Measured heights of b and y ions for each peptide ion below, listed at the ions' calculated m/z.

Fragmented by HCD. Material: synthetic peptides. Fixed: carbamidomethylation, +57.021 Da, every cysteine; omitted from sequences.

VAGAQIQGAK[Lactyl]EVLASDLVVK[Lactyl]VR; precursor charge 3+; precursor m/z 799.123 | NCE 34
171.11	6	b2
175.12	30	y1
228.13	9	b3
274.19	17	y2
299.17	8	b4
427.23	18	b5
474.30	38	y3
498.78	16	b10++
540.31	22	b6
563.30	18	b11++
573.37	72	y4
612.83	11	b12++
668.37	23	b7
669.37	15	b13++
672.44	66	y5
704.89	2	b14++
725.39	6	b8
785.52	53	y6
796.43	20	b9
900.55	43	y7
987.58	100	y8
996.55	22	b10
1058.62	100	y9
1125.59	56	b11
1171.70	48	y10
1224.66	27	b12
1270.77	11	y11
1337.74	3	b13
1399.82	6	y12

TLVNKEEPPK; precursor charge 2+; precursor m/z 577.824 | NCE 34
147.11	100	y1
215.14	11	b2
244.17	6	y2
300.16	7	y5++
314.21	6	b3
341.22	35	y3
343.20	51	b6++
428.25	7	b4
470.26	11	y4
556.35	22	b5

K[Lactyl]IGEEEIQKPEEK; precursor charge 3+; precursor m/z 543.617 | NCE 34
147.11	33	y1
203.10	2	y3++
276.16	27	y2
314.21	19	b2
315.16	6	b5++
371.23	3	b3
405.20	4	y3
436.25	5	y7++
500.27	7	b4
500.77	9	y8++
502.25	100	y4
565.29	16	y9++
629.31	4	b5
629.81	6	y10++
630.35	39	y5
658.32	92	y11++
714.86	18	y12++
758.40	36	y6
871.49	30	y7
1000.53	15	y8
1129.57	14	y9
1315.64	3	y11

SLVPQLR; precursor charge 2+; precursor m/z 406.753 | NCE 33
175.12	12	y1
201.12	42	b2
257.16	16	y4++
288.20	4	y2
300.19	1	b3
306.70	1	y5++
416.26	8	y3
513.31	100	y4
612.38	24	y5
725.47	1	y6

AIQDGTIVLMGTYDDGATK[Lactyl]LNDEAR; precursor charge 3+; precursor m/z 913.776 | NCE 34
175.12	88	y1
246.16	22	y2
375.20	36	y3
490.23	25	y4
604.27	42	y5
717.35	100	y6
917.47	59	y7
1018.52	51	y8
1146.57	62	y10
1261.60	49	y11
1376.63	44	y12

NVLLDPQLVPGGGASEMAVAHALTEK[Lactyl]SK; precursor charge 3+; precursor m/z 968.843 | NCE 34
214.12	100	b2
234.14	7	y2
327.20	84	b3
434.26	17	y3
440.29	9	b4
555.31	9	b5
563.30	9	y4
664.35	13	y5
777.44	12	y6
848.47	18	y7
908.45	5	y18++
956.98	91	y19++
985.53	22	y8
1006.51	18	y20++
1056.57	26	y9
1155.64	14	y10
1175.61	7	y23++
1226.67	15	y11
1357.71	11	y12
1486.76	7	y13
1573.79	8	y14
1912.94	39	y19

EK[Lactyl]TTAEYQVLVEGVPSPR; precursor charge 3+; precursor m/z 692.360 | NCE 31
175.12	100	y1
272.17	21	y2
330.17	7	b2
359.20	11	y3
366.67	5	b6++
420.73	4	y8++
431.21	3	b3
448.21	28	b7++
456.26	68	y4
512.24	18	b8++
555.32	7	y5
561.77	31	b9++
603.30	17	b5
612.35	45	y6
672.37	10	y12++
732.34	39	b6
736.89	2	y13++
741.39	55	y7
840.46	43	y8
895.40	17	b7
902.45	2	b16++
953.54	35	y9
973.52	9	y17++
1052.61	13	y10
1122.53	24	b9
1180.67	2	y11

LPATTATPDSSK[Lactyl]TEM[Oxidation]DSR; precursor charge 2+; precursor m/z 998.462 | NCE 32
175.12	100	y1
211.14	65	b2
262.15	61	y2
282.18	37	b3
377.18	26	y3
383.23	21	b4
484.28	11	b5
524.21	20	y4
555.31	26	b6
653.26	8	y5
656.36	34	b7
721.31	33	y12++
754.30	35	y6
941.92	39	y17++
1340.56	99	y11
1441.61	31	y12
1512.65	10	y13
1613.70	17	y14